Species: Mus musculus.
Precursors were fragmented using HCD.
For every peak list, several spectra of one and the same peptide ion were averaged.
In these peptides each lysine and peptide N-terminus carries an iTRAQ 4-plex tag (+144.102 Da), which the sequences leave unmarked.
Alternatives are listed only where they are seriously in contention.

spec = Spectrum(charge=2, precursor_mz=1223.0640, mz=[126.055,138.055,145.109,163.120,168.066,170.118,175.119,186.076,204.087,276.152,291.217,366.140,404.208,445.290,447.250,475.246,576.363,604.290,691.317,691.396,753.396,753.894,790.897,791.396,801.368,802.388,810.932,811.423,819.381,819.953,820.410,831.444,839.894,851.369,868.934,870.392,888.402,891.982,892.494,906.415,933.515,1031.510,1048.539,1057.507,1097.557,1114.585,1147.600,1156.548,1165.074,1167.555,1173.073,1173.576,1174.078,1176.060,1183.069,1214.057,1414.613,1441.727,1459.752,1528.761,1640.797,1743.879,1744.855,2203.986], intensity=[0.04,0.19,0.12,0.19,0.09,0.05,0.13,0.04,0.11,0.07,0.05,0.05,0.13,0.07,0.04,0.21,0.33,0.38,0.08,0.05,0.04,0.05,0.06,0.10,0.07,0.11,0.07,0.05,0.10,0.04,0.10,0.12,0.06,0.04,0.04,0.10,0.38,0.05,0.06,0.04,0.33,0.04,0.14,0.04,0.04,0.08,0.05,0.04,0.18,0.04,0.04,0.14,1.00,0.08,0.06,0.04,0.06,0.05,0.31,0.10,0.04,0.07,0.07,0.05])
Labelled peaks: tag ion (145.11), y1 (175.12), b1 (276.15), b2 (404.21), a3 (447.25), b3 (475.25), y3 (576.36), b4 (604.29), b5 (691.32), a6 (791.40), b6-H2O (801.37), b6 (819.38), b7-H3PO4 (888.40), y6 (933.52), y7-NH3 (1031.51), y7 (1048.54), y8 (1147.60), prec-H3PO4++ (1174.08), prec-H2O++ (1214.06), y11-H2O (1441.73), y11 (1459.75), y12-H3PO4 (1528.76), y14-H3PO4 (1743.88), y14-H3PO4 isotope (1744.86)
Best match: MQAESQS[Phospho]PTNVDLEDKER 0.95; MQAESQSPT[Phospho]NVDLEDKER 0.05
Monoisotopic mass: 2444.1134 Da | Protein match: 182 kDa tankyrase-1-binding protein (Tnks1bp1, P58871)